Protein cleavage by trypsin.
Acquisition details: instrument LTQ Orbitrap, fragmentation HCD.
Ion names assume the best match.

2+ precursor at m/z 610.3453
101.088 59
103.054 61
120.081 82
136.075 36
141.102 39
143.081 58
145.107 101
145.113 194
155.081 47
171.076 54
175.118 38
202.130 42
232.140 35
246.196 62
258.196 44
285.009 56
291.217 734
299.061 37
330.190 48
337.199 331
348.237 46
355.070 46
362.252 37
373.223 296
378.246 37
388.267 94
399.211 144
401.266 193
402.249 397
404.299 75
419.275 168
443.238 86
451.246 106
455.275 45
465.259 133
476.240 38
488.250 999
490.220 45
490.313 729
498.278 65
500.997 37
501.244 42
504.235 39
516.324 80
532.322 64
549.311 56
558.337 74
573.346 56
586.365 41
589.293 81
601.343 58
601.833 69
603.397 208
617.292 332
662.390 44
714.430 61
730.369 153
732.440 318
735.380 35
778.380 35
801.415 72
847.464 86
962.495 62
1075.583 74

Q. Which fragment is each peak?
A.
- 291.217: y1 +K(+144.10)
- 419.275: y2 +Q
- 490.313: y3 +A
- 603.397: y4 +I
- 732.440: y5 +E
- 847.464: y6 +D
- 962.495: y7 +D
- 258.196: b1 +(+144.10)-L
- 373.223: b2 +D
- 488.250: b3 +D
- 617.292: b4 +E
- 801.415: b6 +IA
- 401.266: y2-H2O
- 402.249: y2-NH3
- 586.365: y4-NH3
- 714.430: y5-H2O
- 589.293: a4
- 601.343: p-H2O^2
- 601.833: p-NH3^2

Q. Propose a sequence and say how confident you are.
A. (+144.10)-LDDEIAQK(+144.10), 0.90